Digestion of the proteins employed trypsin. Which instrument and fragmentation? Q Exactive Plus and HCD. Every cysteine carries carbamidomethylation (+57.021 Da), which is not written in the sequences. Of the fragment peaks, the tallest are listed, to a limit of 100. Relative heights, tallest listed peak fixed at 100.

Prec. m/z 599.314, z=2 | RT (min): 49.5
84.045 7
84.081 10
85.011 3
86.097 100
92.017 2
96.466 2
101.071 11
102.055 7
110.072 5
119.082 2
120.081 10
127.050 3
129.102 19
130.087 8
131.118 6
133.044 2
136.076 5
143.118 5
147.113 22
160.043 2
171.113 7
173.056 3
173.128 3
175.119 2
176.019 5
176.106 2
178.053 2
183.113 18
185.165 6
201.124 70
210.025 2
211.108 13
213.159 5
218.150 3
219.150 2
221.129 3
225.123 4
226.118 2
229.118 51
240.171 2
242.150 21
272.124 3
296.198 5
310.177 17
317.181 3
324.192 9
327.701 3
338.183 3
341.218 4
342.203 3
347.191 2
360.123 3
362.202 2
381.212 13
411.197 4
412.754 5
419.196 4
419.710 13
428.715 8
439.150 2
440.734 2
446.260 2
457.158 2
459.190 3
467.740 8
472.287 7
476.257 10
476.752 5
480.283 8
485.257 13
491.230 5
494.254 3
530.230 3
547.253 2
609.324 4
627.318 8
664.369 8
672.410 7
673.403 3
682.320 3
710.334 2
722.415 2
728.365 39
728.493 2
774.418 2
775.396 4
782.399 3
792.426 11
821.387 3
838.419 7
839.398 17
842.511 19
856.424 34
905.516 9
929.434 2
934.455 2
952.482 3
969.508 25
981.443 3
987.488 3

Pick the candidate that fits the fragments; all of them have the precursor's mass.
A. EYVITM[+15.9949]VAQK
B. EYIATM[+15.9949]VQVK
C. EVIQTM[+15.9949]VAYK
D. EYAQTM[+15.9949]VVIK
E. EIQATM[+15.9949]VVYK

C, which is EVIQTM[+15.9949]VAYK.

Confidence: 99%
Peak assignments: 147.113 [y1 +K] | 310.177 [y2 +Y] | 381.212 [y3 +A] | 480.283 [y4 +V] | 627.318 [y5 +M[+15.9949]] | 728.365 [y6 +T] | 856.424 [y7 +Q] | 428.715 [y7^2] | 969.508 [y8 +I] | 485.257 [y8^2] | 229.118 [b2 +EV] | 342.203 [b3 +I] | 129.102 [y1-H2O] | 130.087 [y1-NH3] | 664.369 [y6-CH4SO] | 792.426 [y7-CH4SO] | 838.419 [y7-H2O] | 839.398 [y7-NH3] | 419.710 [y7-H2O^2] | 905.516 [y8-CH4SO] | 952.482 [y8-NH3] | 476.257 [y8-H2O^2] | 211.108 [b2-H2O] | 324.192 [b3-H2O] | 102.055 [a1] | 201.124 [a2] | 143.118 [internal VA-CO] | 171.113 [internal VA] | 185.165 [internal VI-CO] | 213.159 [internal VI] | 242.150 [internal IQ] | 341.218 [internal VIQ] | 419.196 [internal TM[+15.9949]VA] | 84.045 [E-H2O immonium] | 84.081 [K-NH3 immonium] | 86.097 [L/I immonium] | 101.071 [Q immonium] | 136.076 [Y immonium]